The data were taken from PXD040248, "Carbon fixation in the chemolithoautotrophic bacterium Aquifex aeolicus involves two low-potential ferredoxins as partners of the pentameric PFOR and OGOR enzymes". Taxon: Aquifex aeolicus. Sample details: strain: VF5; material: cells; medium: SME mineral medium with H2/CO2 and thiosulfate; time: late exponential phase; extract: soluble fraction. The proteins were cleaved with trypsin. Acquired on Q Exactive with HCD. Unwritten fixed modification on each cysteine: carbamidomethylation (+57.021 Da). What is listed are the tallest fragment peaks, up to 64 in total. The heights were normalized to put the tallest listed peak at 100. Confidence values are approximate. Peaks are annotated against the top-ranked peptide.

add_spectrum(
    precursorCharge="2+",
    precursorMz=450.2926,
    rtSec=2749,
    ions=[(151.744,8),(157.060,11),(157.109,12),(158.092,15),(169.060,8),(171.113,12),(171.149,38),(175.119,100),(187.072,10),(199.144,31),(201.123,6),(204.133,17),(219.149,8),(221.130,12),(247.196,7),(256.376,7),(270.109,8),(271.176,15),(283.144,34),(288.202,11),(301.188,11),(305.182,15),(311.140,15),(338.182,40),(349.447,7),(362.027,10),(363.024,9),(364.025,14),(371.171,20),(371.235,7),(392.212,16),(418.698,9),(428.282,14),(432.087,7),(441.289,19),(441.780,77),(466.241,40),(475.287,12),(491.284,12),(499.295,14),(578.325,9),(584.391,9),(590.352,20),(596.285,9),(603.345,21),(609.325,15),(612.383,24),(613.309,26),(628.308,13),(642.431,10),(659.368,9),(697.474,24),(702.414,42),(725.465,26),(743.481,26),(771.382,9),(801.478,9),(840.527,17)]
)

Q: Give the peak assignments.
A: 175.12 = y1 +R, 288.20 = y2 +L, 642.43 = y5 +LQL, 743.48 = y6 +T, 371.24 = b3 +RTL, 499.30 = b4 +Q, 612.38 = b5 +L, 725.47 = b6 +L, 157.11 = y1-H2O, 158.09 = y1-NH3, 271.18 = y2-NH3, 584.39 = a5, 697.47 = a6, 441.29 = precursor-H2O^2, 441.78 = precursor-NH3^2

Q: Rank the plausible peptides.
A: RTLQLLR, confident

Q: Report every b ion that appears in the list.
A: b3, b4, b5 and b6.

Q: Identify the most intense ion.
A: That's y1 at m/z 175.119, in other words the last residue (R), charge 1+.

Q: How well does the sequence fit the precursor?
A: Using the theoretical m/z of 450.2929, one obtains an error of -0.7 ppm.